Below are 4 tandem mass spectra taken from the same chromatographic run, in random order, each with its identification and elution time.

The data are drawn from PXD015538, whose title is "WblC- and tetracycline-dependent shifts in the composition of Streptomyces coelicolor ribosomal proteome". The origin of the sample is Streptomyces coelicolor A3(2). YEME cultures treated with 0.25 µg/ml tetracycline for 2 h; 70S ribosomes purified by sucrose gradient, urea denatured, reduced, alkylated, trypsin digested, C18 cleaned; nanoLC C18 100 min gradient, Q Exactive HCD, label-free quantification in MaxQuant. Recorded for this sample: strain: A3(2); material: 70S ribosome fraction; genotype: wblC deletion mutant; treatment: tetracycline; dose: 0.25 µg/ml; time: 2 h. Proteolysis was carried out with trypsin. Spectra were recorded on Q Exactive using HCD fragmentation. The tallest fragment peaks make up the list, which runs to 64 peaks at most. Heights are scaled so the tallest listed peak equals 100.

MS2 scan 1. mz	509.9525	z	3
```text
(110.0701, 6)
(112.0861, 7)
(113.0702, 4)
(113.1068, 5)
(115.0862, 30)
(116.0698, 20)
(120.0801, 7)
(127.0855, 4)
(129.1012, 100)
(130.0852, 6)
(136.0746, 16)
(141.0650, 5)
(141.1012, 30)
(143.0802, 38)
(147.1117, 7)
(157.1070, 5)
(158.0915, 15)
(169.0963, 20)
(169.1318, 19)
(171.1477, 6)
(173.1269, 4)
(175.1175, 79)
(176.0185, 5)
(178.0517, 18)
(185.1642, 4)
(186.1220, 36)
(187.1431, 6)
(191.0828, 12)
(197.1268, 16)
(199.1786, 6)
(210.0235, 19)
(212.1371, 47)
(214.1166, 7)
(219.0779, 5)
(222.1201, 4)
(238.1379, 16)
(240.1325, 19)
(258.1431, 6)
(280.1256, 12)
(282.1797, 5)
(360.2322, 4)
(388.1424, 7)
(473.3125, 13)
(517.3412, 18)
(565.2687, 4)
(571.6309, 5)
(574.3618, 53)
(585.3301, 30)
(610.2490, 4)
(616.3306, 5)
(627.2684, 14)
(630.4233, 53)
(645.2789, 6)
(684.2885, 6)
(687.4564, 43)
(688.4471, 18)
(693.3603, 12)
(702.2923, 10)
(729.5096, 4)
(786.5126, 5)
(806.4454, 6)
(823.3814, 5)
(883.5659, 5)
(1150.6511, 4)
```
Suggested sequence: EKTGNDPVITLK[+57.0215]R (0.90)
Annotation: 112.0861 immonium R-NH3, 157.1070 y1-H2O, 158.0915 y1-NH3, 175.1175 y1, 240.1325 b2-H2O, 258.1431 b2, 360.2322 y2, 388.1424 int TGND, 473.3125 y3, 574.3618 y4, 585.3301 y10²⁺, 627.2684 b6-H2O, 645.2789 b6, 786.5126 y6, 823.3814 b8-H2O, 883.5659 y7
Recorded at 22.9 min

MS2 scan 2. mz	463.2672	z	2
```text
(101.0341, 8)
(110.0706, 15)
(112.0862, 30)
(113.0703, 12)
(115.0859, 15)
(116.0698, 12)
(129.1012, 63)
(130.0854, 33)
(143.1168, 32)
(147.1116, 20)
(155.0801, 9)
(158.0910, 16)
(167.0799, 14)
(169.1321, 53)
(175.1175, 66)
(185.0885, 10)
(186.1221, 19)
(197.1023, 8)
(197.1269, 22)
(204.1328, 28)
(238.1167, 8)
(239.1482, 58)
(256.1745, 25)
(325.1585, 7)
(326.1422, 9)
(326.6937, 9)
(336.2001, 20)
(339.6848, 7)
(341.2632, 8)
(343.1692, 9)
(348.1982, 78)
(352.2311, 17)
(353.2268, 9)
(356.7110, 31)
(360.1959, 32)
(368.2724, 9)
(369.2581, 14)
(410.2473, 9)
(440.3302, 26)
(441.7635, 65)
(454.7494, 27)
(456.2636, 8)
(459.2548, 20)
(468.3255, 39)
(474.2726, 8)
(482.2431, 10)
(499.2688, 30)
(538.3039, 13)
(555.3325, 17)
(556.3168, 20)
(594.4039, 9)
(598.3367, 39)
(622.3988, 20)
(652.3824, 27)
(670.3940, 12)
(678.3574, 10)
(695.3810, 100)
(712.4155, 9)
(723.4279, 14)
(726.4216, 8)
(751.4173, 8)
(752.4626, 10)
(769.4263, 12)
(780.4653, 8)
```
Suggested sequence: [+43.0058]-GLPVRGQR (0.90)
Annotation: 101.0341 b1, 112.0862 immonium R-NH3, 158.0910 y1-NH3, 175.1175 y1, 186.1221 a2, 343.1692 y3-NH3, 348.1982 y6-NH3²⁺, 353.2268 int PVR, 356.7110 y6²⁺, 360.1959 y3, 410.2473 int PVRG, 454.7494 parent-NH3²⁺, 499.2688 y4-NH3, 538.3039 int PVRGQ, 598.3367 y5-NH3, 712.4155 y6, 751.4173 b7
Recorded at 16.5 min

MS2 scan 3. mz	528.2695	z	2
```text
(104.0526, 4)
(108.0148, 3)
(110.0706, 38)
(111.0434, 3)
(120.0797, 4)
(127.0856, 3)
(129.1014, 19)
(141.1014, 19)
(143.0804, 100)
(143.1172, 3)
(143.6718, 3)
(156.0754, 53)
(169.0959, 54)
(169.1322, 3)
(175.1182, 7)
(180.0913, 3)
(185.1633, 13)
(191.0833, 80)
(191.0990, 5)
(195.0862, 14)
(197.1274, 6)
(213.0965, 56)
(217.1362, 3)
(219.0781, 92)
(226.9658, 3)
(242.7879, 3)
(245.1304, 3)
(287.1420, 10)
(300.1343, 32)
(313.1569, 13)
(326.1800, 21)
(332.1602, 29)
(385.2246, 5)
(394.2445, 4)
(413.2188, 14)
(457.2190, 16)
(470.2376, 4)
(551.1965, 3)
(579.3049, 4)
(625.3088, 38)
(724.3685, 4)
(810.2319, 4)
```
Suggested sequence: SMIVPAMLGH (0.99)
Annotation: 104.0526 immonium M, 110.0706 immonium H, 141.1014 int PA-CO, 156.0754 y1, 169.0959 int PA, 169.1322 int VP-CO, 191.0833 a2, 195.0862 y2-H2O, 197.1274 int VP, 213.0965 y2, 217.1362 int MI-CO, 219.0781 b2, 245.1304 int MI, 300.1343 int PAM, 313.1569 y6²⁺, 326.1800 y3, 332.1602 b3, 413.2188 b4-H2O, 457.2190 y4, 470.2376 int PAMLG, 625.3088 y6, 724.3685 y7
Recorded at 65.8 min

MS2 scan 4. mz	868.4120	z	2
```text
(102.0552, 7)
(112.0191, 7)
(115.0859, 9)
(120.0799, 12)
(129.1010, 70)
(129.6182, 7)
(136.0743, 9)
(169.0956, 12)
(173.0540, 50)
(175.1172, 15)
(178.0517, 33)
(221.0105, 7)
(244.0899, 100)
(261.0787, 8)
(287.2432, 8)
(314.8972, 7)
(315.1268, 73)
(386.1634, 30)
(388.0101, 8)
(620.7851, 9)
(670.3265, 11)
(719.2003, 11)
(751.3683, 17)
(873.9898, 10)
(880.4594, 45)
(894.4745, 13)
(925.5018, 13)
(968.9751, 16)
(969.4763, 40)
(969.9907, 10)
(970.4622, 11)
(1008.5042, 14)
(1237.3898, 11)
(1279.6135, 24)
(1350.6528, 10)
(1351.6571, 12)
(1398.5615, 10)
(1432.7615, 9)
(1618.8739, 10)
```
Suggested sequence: [+43.0058]-EAAAAGDVEKATEFQR (0.90)
Annotation: 102.0552 immonium E, 120.0799 immonium F, 173.0540 b1, 175.1172 y1, 244.0899 b2, 315.1268 b3, 386.1634 b4, 751.3683 y6, 1008.5042 y8, 1279.6135 y11, 1350.6528 y12, 1351.6571 y12 M+1
Recorded at 45.2 min